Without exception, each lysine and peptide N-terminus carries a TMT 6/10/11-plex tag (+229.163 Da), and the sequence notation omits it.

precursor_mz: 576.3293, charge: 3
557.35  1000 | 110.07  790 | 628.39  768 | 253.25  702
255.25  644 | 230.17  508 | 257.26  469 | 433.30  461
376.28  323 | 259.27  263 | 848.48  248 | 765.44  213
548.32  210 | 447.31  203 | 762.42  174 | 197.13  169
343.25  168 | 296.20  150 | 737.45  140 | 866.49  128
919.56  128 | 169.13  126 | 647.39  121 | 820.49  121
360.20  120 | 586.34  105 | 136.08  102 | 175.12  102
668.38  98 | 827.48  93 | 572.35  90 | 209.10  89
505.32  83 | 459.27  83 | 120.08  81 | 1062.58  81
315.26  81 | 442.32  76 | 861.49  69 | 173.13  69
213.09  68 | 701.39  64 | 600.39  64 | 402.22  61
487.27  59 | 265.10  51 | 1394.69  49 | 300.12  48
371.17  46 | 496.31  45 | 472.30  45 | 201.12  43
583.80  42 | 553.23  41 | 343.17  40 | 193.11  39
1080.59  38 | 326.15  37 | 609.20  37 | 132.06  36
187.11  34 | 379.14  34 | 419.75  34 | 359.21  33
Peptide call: IVDAHTVDVDGK
Est. probability: 0.99
Modified residues: only the fixed ones
Elemental formula: C70[13C]8H129N17[15N]2O24
Theoretical neutral mass: 1725.9667 Da
Mass error: -0.4 ppm
Measured neutral mass: 1725.966 Da
Fragment annotation:
557.35 b3
110.07 imm(H)
628.39 b4
230.17 cleaved tag
433.30 y2
376.28 y1
848.48 b6-H2O
765.44 b5
548.32 y3
762.42 y5
343.25 b1
737.45 a5
866.49 b6
647.39 y4
209.10 internal AH
1062.58 b8-H2O
315.26 a1
442.32 b2
861.49 y6
173.13 internal TV-CO
600.39 a4
201.12 internal TV
1080.59 b8

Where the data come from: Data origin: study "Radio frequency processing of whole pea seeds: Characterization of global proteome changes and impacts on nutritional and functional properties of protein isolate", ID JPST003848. Sample origin: Lathyrus oleraceus subsp. oleraceus. Conditions of this sample: material: seed protein isolate. Enzyme used for proteolysis: trypsin. Recorded on Q Exactive.